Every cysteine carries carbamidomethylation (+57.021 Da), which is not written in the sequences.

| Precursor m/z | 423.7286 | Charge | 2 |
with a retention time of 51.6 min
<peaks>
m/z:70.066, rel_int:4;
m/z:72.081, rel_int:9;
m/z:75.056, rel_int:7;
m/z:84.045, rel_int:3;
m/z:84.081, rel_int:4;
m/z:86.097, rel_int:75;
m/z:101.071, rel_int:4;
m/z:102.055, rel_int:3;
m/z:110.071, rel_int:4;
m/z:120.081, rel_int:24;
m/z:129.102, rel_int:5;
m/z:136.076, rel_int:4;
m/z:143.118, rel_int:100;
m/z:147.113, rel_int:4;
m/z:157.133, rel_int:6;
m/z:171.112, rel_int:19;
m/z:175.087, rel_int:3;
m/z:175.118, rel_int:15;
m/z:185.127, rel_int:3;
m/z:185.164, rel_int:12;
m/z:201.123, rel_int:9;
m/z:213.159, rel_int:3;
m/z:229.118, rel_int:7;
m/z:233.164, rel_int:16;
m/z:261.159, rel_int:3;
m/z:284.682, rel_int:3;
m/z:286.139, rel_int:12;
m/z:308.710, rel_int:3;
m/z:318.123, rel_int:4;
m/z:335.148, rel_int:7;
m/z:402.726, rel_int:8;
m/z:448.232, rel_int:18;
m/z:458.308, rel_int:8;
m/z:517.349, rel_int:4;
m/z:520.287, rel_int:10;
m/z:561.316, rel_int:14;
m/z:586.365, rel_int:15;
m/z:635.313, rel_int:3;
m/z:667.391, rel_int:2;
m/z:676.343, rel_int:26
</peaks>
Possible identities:
  GIDLLCR | 99%
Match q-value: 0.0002 | Protein's organism: Nasonia vitripennis | Precursor neutral mass: 845.443 Da
Explained peaks: Imm-L/I = 86.10, a2+ = 143.12, b2+ = 171.11, y1+ = 175.12, int ID-CO = 201.12, int ID = 229.12, b3+ = 286.14, y2-NH3+ = 318.12, y2+ = 335.15, y3+ = 448.23, y4+ = 561.32, y5+ = 676.34

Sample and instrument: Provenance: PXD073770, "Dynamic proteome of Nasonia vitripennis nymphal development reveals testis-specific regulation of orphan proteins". Species: Nasonia vitripennis. Digestion protease: trypsin. Recorded on Q Exactive HF.